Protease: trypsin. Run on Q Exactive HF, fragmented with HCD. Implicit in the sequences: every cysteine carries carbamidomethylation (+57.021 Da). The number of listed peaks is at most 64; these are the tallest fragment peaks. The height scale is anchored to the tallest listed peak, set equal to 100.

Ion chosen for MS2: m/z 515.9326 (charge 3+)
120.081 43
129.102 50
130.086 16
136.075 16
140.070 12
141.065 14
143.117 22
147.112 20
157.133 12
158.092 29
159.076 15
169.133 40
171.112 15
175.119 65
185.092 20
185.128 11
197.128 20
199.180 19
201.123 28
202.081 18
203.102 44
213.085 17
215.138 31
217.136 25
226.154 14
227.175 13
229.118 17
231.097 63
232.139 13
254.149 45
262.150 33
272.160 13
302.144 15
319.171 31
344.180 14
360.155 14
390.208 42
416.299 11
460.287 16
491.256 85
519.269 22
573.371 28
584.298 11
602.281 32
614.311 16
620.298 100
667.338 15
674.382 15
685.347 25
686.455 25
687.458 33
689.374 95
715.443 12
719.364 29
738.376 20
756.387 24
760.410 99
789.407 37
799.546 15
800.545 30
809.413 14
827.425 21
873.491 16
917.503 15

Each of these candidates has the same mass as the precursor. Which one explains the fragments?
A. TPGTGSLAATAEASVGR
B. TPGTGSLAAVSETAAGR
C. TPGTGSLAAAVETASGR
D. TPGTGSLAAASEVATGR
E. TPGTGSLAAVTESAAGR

Choose C, TPGTGSLAAAVETASGR.

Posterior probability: 0.99
Annotation:
158.092: y1-NH3+
171.112: a2+
175.119: y1+
232.139: y2+
254.149: internal SLA-H2O
272.160: internal SLA
302.144: y3-NH3+
319.171: y3+
390.208: y4+
491.256: y5+
602.281: y6-H2O+
614.311: b7+
620.298: y6+
667.338: b8-H2O+
685.347: b8+
719.364: y7+
738.376: b9-H2O+
756.387: b9+
809.413: b10-H2O+
827.425: b10+